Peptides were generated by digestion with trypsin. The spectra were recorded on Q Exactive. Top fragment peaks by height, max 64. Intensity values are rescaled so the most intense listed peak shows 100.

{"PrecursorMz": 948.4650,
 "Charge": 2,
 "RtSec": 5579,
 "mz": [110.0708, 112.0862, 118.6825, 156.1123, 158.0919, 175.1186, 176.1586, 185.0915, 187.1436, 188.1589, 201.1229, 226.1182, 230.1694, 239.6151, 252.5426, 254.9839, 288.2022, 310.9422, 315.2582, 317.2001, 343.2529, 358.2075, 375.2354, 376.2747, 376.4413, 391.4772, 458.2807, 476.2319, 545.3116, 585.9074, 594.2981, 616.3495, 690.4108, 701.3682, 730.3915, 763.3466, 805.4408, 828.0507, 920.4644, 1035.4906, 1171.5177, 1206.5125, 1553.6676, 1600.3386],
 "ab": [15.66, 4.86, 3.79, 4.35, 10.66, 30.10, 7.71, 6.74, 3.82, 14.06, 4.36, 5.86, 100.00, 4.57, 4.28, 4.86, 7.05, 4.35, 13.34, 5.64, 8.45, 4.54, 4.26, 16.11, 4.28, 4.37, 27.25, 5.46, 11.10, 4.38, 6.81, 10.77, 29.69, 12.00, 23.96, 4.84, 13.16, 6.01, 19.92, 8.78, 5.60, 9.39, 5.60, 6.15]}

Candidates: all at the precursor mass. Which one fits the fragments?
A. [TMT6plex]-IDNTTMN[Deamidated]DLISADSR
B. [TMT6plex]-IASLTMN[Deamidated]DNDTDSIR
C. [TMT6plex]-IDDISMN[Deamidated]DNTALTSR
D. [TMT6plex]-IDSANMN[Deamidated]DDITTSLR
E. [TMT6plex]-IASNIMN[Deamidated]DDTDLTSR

Answer: D ([TMT6plex]-IDSANMN[Deamidated]DDITTSLR). Ion types: b and y; matched: 4 for A, 5 for B, 4 for C, 14 for D and 3 for E.

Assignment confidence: 0.99
Fragment annotation: {"112.0862": "immonium R-NH3", "158.0919": "y1-NH3", "175.1186": "y1", "201.1229": "SL internal", "230.1694": "cleaved tag", "288.2022": "y2", "315.2582": "a1", "343.2529": "b1", "358.2075": "y3-NH3", "375.2354": "y3", "458.2807": "b2", "545.3116": "b3", "616.3495": "b4", "690.4108": "y6", "730.3915": "b5", "805.4408": "y7", "920.4644": "y8", "1035.4906": "y9", "1206.5125": "b9", "1553.6676": "y14"}